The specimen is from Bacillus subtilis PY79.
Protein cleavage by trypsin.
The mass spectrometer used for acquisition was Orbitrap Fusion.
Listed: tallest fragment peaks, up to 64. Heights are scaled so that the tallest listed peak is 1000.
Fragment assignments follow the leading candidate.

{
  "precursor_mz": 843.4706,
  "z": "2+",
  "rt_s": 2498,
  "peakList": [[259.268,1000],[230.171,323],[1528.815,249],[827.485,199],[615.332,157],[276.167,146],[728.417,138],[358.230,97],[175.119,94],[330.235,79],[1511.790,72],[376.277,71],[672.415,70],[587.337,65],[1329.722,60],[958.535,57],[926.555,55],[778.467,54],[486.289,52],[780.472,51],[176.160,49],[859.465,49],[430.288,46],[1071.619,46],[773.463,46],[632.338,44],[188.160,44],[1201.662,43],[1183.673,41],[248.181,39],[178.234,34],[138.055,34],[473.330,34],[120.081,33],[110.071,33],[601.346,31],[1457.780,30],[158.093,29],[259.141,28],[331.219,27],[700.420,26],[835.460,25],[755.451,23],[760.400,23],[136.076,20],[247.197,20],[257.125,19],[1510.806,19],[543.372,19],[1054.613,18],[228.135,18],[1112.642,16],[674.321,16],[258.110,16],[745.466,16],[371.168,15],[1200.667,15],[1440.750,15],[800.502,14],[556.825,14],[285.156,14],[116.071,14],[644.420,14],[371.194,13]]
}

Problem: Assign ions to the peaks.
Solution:
y1 175.12
y2 276.17
y6 632.34
y7 760.40
y8 859.47
y9 958.54
y10 1071.62
y11 1200.67
b1 358.23
b2 486.29
b3 615.33
b4 728.42
b5 827.49
b6 926.56
b7 1054.61
y1-NH3 158.09
y2-NH3 259.14
a1 330.24
a3 587.34
a4 700.42
int(GAV) 228.14
int(QGA) 257.13
int(VQG) 285.16
int(QEI) 371.19
intact tag 230.17

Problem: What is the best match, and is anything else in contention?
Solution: (+229.16)-QQEIVVQGAVETR
Confidence: 0.99
Close rivals: none close

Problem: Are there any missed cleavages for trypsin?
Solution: None present.

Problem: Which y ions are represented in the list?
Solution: y1, y2, y6, y7, y8, y9, y10 and y11.